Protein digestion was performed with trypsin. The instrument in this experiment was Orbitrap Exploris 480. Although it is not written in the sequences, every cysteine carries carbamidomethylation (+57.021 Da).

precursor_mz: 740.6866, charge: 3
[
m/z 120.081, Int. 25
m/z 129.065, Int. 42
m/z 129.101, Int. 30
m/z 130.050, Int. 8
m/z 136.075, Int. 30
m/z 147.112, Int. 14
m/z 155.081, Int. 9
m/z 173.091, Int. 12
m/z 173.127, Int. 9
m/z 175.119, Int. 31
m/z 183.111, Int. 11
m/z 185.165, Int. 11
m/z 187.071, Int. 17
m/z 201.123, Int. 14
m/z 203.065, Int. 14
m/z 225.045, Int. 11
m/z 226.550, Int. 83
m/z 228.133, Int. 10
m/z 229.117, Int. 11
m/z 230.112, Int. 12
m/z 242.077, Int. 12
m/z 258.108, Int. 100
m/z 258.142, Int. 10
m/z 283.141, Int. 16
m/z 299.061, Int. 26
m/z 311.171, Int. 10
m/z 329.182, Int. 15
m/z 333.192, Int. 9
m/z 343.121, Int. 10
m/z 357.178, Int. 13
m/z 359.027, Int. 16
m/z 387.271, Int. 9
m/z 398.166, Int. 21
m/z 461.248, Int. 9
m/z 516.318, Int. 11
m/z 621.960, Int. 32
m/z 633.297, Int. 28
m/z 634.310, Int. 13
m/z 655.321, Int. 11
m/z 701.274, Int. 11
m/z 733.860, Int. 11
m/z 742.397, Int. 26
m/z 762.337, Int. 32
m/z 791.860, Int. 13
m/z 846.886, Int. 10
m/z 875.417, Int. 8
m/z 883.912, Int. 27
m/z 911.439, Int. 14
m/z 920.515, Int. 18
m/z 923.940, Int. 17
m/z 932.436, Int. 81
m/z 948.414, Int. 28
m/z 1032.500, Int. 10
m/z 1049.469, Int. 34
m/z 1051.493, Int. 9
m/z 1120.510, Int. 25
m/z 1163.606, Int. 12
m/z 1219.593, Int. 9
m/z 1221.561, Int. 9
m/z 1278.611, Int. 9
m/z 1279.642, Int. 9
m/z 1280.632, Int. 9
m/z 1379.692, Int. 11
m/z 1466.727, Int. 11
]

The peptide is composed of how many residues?
Number of residues: 20.

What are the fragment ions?
175.12 -> y(1); 387.27 -> y(3); 516.32 -> y(4); 920.52 -> y(7); 1163.61 -> y(9); 1278.61 -> y(10); 1379.69 -> y(11); 1466.73 -> y(12); 733.86 -> y(12)^2; 883.91 -> y(15)^2; 932.44 -> y(16)^2; 129.07 -> b(2); 258.11 -> b(3); 357.18 -> b(4); 846.89 -> y(14)-NH3^2; 875.42 -> y(15)-NH3^2; 923.94 -> y(16)-NH3^2; 230.11 -> a(3); 329.18 -> a(4); 283.14 -> internal PGQ; 398.17 -> internal PGQD; 120.08 -> immonium F

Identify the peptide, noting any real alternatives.
AGEVPGQDSTDNEEFKEVLR (prob. 0.99)